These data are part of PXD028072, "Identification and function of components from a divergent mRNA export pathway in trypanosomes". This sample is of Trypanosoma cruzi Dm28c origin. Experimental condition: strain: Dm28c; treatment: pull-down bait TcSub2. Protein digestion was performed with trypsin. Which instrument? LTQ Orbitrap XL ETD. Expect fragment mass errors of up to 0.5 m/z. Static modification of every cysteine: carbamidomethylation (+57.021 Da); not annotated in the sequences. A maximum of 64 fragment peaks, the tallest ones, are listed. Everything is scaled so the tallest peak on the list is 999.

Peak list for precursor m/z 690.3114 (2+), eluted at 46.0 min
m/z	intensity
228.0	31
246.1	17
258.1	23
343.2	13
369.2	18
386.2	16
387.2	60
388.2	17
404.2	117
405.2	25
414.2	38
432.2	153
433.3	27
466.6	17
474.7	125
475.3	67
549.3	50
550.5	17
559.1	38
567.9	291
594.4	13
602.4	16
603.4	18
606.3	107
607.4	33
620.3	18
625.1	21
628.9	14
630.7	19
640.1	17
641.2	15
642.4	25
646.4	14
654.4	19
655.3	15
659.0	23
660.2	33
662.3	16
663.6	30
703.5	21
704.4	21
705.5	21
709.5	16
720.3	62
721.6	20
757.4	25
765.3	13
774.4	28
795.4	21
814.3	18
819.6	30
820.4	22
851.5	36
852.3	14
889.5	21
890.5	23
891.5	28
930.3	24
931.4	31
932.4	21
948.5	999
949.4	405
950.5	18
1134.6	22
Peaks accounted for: 228.0 b(3)-H2O | 404.2 a(4) | 414.2 b(4)-H2O | 432.2 b(4) | 433.3 b(4) 13C | 474.7 y(9)++ | 549.3 y(5) | 550.5 y(5) 13C | 567.9 y(10)++ | 606.3 y(6) | 607.4 y(6) 13C | 642.4 b(6)-H2O | 660.2 b(6) | 720.3 y(7) | 757.4 b(7)-NH3 | 774.4 b(7) | 851.5 y(8) | 852.3 y(8) 13C | 931.4 y(9)-NH3 | 932.4 y(9)-NH3 13C | 948.5 y(9) | 949.4 y(9) 13C | 1134.6 y(10)
Putative peptide: SSAWPMNGPYGGR
Confidence: near certain, 99%
PTMs: none | Molecular formula: C60H86N18O18S | Monoisotopic mass: 1378.6088 Da | Precursor error: -0.4 ppm | Explained intensity: 75% | Measured neutral mass: 1378.608 Da | Stretches of unproven order: S1-A3, P9-R13